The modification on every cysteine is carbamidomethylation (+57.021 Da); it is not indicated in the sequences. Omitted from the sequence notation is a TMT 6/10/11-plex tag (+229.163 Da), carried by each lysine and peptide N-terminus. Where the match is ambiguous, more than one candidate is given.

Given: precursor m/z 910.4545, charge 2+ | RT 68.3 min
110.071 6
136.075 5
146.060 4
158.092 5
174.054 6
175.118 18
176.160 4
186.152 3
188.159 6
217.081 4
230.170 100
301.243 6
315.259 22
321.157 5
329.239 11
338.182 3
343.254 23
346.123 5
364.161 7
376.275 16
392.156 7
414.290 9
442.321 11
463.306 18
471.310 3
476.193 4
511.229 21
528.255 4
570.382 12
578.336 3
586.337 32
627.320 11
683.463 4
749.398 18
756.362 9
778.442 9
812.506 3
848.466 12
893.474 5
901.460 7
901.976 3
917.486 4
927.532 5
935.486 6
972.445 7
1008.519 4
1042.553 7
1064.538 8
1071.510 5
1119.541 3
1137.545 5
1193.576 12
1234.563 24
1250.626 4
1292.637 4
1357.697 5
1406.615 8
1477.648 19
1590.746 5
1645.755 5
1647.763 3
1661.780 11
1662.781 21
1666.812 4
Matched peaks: whole tag (230.170) | b4 (586.337) | y9 (1234.563) | b1 (343.254) | a1 (315.259) | y3-NH3 (511.229) | y12 (1477.648) | y1 (175.118) | b5 (749.398) | b6 (848.466) | b9 (1193.576) | y4 (627.320) | b2 (414.290) | y5 (756.362) | b8 (1064.538) | y11 (1406.615) | y7 (972.445) | p-H2O 2+ (901.460) | b7 (935.486) | y8 (1071.510) | y1-NH3 (158.092) | immonium Y (136.075) | y2-NH3 (321.157) | int SEE (346.123) | y3 (528.255) | int SE (217.081) | b10 (1292.637) | b7-H2O (917.486) | y2 (338.182) | b3 (471.310)
Suggested sequence: IAGDYVSEEVW[+3.9949]YR
Confidence: good
Mods: oxidation to kynurenine on W11
Formula: C80[13C]4H123N18[15N]O26
Calculated monoisotopic mass: 1818.8991 Da
Bond coverage: 12 of 12
Neutral mass: 1818.894 Da

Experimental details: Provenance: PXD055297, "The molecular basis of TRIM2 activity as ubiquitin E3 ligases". Species listed for the study: Homo sapiens and Mus musculus. Sample conditions: method: TMT isobaric labelling, high pH reversed-phase fractionation, nanoLC-MS/MS DDA; fraction: fraction 10. Digestion of the proteins employed trypsin. Note that fragmentation was by HCD.